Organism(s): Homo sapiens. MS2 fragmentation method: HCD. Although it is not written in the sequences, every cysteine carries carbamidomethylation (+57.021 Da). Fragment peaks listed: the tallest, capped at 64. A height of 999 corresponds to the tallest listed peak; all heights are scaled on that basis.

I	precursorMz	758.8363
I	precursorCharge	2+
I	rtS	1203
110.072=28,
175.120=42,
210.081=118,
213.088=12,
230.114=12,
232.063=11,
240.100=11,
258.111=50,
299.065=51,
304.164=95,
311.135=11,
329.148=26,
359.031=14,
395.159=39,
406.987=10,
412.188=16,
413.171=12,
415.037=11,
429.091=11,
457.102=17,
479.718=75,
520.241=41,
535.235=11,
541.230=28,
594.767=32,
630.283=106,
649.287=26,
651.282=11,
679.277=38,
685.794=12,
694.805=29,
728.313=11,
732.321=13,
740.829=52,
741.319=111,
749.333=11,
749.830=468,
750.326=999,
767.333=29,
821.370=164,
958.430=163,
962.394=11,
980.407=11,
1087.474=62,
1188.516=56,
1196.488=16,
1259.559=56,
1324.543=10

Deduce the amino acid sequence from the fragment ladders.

The precursor's neutral mass is 1515.658 Da, given m/z 758.8363 and charge 2+.

y series, C-terminal residue first, counted from water plus a proton (19.018):
y1 175.120: +156.102 = R
y2 304.164: +129.044 = E
y4 520.241: +216.077 = a gap (could be D + T, or E + S, in either order)
y5 649.287: +129.046 = E
y6 750.326: +101.039 = T
y7 821.370: +71.044 = A
y8 958.430: +137.060 = H
y9 1087.474: +129.044 = E
y10 1188.516: +101.042 = T
y11 1259.559: +71.043 = A
From the final y ion to the whole peptide (MH+): 257.11 = a gap (could be A + W, or E + Q, in either order)

Take a proton (1.007) as the start and read the b series from the N-terminus:
b2 258.111: +257.104 = a gap (could be A + W, or E + Q, in either order)
b3 329.148: +71.037 = A
b 767.333: +438.185 = a gap, not read here

From these steps alone: [gap 257.104]ATEHATE[gap 216.077]ER.

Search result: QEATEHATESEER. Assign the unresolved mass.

257.104: QE, 257.101 by calculation
216.077: SE, 216.075 by calculation
Its calculated mass is 1515.644 Da, and the precursor gives 1515.658.

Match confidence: very strong
Identified fragments: imm. H (110.072) | y1 (175.120) | a2 (230.114) | b2-H2O (240.100) | b2 (258.111) | y2 (304.164) | b3-H2O (311.135) | b3 (329.148) | b4-H2O (412.188) | b4-NH3 (413.171) | y8^2 (479.718) | y4 (520.241) | y9-H2O^2 (535.235) | b5-H2O (541.230) | y10^2 (594.767) | y11^2 (630.283) | y5 (649.287) | b6-NH3 (679.277) | y12-H2O^2 (685.794) | y12^2 (694.805) | y6-H2O (732.321) | b7-H2O (749.333) | p-H2O^2 (749.830) | y6 (750.326) | b7 (767.333) | y7 (821.370) | y8 (958.430) | b9-NH3 (980.407) | y9 (1087.474) | y10 (1188.516) | b11-NH3 (1196.488) | y11 (1259.559) | b12-H2O (1324.543)